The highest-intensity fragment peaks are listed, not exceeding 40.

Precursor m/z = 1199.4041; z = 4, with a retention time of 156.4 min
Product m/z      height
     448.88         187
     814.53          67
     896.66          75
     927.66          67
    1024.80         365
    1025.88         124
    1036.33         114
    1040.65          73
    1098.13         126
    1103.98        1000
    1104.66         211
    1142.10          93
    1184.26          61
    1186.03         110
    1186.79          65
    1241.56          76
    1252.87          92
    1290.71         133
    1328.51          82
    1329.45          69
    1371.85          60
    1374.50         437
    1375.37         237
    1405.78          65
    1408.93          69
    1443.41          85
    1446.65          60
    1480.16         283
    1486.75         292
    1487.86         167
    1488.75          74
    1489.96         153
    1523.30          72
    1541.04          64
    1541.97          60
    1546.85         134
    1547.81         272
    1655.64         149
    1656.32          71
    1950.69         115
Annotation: 896.66 = y8; 448.88 = y8^2; 1374.50 = y26^2; 1103.98 = y29^3 +GFK[+229.1629]; 1142.10 = y30^3 +D; 1480.16 = y39^3; 814.53 = b5; 927.66 = b6 +L; 1040.65 = b7 +L; 1371.85 = b10 +AEM; 1486.75 = b11 +D; 1024.80 = b14^2 +GFK[+229.1629]; 1489.96 = b37^3; 1541.04 = b39^3 +PG; 1547.81 = b25-H2O^2; 1487.86 = b11 isotope
Rank 1: [+229.1629]-QTINQLLAEMDGFK[+229.1629]PNEGVIIIGATNFPEALDNALIRPGR (prob. 0.90)
Molecular formula: C208[13C]8H351N55[15N]2O63S
Calculated monoisotopic mass: 4793.5944 Da
Mass error: -1.5 ppm
Intensity explained: 60%
Bonds covered: 10 of 39
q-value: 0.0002
Precursor neutral mass: 4793.587 Da
Order not shown by the fragments: T2-Q5, A8-M10, G12-K14, P15-D32, N33-R37, P38-G39

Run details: The sample analysed here came from Homo sapiens. Protein cleavage by trypsin. These are CID spectra acquired on Orbitrap Fusion Lumos. Fragments were measured at unit resolution, so match them within 0.5 m/z.